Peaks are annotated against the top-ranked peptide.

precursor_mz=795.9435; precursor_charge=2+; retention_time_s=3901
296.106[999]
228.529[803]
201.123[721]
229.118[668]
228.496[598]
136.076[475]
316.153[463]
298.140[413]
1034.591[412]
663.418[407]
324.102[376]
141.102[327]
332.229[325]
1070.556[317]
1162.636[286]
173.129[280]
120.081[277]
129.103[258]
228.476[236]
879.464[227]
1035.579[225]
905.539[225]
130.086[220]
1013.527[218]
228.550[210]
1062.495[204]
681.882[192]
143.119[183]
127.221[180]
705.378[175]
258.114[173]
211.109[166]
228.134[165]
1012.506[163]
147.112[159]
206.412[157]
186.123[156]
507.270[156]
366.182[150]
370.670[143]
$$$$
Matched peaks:
  120.081 Imm-F
  129.103 y1-H2O
  130.086 y1-NH3
  147.112 y1
  201.123 a2
  211.109 b2-H2O
  229.118 b2
  298.140 b3-H2O
  316.153 b3
  332.229 y2
  663.418 y5
  681.882 y11++
  905.539 y7
  1034.591 y8
  1162.636 y9
Top hit: VESLQEEIAFLK(+57.02)K
Estimated confidence: 90%
Modified residues: carbamidomethylation on K12
Calculated mass: 1589.8665 Da
Explained intensity: 42%
Bond coverage: 8 of 12
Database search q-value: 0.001
Source protein: Vimentin (VIM, P08670)
Protein positions: 224-236
Species: Homo sapiens
Order taken from the database: V1-E2, E7-I8, A9-L11

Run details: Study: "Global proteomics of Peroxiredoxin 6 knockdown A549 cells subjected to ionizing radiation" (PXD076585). Species of origin: Homo sapiens. Recorded for this sample: strain: A549; material: cells. The digest was prepared with trypsin. For these measurements the instrument was Orbitrap Exploris 480 and fragmentation was done by HCD.